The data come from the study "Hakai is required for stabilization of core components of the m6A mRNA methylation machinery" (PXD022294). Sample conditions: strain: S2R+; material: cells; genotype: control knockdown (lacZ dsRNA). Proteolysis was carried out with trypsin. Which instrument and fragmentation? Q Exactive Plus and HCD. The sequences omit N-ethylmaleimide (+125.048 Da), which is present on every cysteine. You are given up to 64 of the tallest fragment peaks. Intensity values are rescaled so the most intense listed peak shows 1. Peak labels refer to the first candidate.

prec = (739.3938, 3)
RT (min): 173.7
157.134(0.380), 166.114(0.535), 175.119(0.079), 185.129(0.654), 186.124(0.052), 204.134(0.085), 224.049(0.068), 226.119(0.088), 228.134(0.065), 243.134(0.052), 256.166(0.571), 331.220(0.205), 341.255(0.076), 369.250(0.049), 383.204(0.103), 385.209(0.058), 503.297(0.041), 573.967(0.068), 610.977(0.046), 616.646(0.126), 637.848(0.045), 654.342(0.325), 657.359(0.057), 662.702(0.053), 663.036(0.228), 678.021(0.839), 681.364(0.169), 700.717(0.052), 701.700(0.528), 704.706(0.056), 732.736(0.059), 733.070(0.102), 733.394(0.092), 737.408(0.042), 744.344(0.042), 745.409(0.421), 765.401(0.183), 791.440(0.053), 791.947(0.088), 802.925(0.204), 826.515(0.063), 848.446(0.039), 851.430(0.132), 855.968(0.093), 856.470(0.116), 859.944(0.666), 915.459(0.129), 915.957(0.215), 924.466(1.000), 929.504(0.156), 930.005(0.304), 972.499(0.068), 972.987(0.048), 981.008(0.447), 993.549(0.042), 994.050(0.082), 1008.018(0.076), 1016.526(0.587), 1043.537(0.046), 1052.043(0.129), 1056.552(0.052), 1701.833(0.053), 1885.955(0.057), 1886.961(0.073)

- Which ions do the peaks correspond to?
  157.134 (a2) | 166.114 (y2(2+)) | 175.119 (y1) | 185.129 (b2) | 243.134 (LE internal) | 256.166 (b3) | 331.220 (y2) | 341.255 (a4) | 369.250 (b4) | 385.209 (AALE internal) | 637.848 (y10(2+)) | 654.342 (y16(3+)) | 678.021 (y17(3+)) | 681.364 (y11(2+)) | 701.700 (y18(3+)) | 733.394 (parent-H2O(3+)) | 744.344 (y5-NH3) | 745.409 (y12(2+)) | 802.925 (y13(2+)) | 851.430 (y14-NH3(2+)) | 859.944 (y14(2+)) | 915.459 (y15-H2O(2+)) | 915.957 (y15-NH3(2+)) | 924.466 (y15(2+)) | 972.499 (y16-NH3(2+)) | 981.008 (y16(2+)) | 1008.018 (y17-NH3(2+)) | 1016.526 (y17(2+)) | 1043.537 (y18-NH3(2+)) | 1052.043 (y18(2+)) | 1056.552 (y8-H2O) | 1885.955 (b17) | 1886.961 (b17 M+1)

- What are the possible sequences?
  LAALENDKSSLLSLWEDRR
Conf.: 0.99